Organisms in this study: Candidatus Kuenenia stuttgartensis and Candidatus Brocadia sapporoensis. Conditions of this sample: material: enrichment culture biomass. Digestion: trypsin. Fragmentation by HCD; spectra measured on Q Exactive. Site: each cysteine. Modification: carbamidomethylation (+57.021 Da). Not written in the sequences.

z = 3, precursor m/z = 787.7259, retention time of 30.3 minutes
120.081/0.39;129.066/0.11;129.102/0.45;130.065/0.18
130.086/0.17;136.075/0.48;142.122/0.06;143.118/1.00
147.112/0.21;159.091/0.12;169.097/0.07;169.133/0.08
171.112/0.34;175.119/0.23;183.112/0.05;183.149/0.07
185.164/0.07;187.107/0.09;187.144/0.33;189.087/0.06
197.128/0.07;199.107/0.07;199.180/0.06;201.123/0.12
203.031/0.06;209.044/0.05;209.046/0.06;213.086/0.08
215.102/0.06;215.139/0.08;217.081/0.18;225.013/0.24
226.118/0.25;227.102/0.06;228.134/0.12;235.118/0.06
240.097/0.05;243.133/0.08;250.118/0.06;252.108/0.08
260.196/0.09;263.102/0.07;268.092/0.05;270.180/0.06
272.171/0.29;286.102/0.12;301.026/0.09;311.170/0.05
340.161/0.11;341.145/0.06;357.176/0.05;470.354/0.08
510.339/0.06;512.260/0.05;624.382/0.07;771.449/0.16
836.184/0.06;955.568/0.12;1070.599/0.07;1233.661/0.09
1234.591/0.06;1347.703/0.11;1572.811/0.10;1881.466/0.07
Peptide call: GIVDTSSEPQNYDAIFNHLLK
Assignment confidence: near certain
Mass error: -3.8 ppm | Intensity explained: 62% | Organism: Kuenenia stuttgartiensis
Peak labels:
| m/z | ion |
|---|---|
| 147.112 | y1+ |
| 260.196 | y2+ |
| 187.144 | y3++ |
| 510.339 | y4+ |
| 624.382 | y5+ |
| 771.449 | y6+ |
| 955.568 | y8+ |
| 1070.599 | y9+ |
| 1233.661 | y10+ |
| 1347.703 | y11+ |
| 1572.811 | y13+ |
| 171.112 | b2+ |
| 270.180 | b3+ |
| 129.102 | y1-H2O+ |
| 130.086 | y1-NH3+ |
| 143.118 | a2+ |
| 187.107 | internal-VD-CO |
| 189.087 | internal-TS |
| 199.107 | internal-EP-CO |
| 215.102 | internal-VD |
| 217.081 | internal-DT |
| 226.118 | internal-PQ |
| 227.102 | internal-EP |
| 252.108 | internal-NH |
| 340.161 | internal-PQN |
| 512.260 | internal-IFNH |
| 120.081 | imm. F |
| 136.075 | imm. Y |